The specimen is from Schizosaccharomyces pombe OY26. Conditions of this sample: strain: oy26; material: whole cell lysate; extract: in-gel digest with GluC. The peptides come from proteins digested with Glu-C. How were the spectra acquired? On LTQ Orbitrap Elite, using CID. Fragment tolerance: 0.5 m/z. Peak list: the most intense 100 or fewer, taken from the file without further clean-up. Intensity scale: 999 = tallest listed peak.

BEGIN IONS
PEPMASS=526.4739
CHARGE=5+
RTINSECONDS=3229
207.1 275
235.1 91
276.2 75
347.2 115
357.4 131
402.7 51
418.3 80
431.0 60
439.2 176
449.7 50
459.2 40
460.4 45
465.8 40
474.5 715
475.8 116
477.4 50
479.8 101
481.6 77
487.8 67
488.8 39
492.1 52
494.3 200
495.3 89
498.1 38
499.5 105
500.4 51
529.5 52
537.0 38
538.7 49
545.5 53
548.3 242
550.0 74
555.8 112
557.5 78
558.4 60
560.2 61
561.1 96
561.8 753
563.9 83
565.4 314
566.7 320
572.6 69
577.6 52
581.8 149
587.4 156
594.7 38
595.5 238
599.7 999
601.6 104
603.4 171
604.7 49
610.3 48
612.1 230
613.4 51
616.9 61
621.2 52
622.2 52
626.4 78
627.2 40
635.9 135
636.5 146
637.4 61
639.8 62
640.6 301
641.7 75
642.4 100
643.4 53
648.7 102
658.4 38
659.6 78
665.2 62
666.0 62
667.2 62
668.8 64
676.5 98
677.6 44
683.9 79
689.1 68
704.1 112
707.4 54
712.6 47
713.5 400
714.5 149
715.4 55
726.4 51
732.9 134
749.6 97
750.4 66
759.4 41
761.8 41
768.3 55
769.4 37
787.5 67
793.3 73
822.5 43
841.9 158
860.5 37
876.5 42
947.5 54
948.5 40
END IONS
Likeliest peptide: AYAKIREDPSFQKSGKDAAAFKAE (prob. 99%)
Chemical formula: C117H182N32O37 | Theoretical neutral mass: 2627.3344 Da | Explained intensity: 37% | Bonds covered: 12 of 23 | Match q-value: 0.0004 | Observed mass: 2627.333 Da | Residues the ladder does not order: A1-Y2, A3-E7, P9-S10, F11-Q12, K13-G15, K22-E24
Interpreted peaks:
* 207.1 = a2
* 235.1 = b2
* 347.2 = y3
* 474.5 = b8 2+
* 475.8 = y9 2+
* 494.3 = y4
* 495.3 = y4 13C
* 565.4 = y5
* 566.7 = b10 2+
* 599.7 = y17 3+
* 612.1 = y12 2+
* 636.5 = y6
* 637.4 = y6 13C
* 704.1 = b12 2+
* 707.4 = y7
* 749.6 = y14 2+
* 822.5 = y8
* 841.9 = y16 2+
* 947.5 = b8
* 948.5 = b8 13C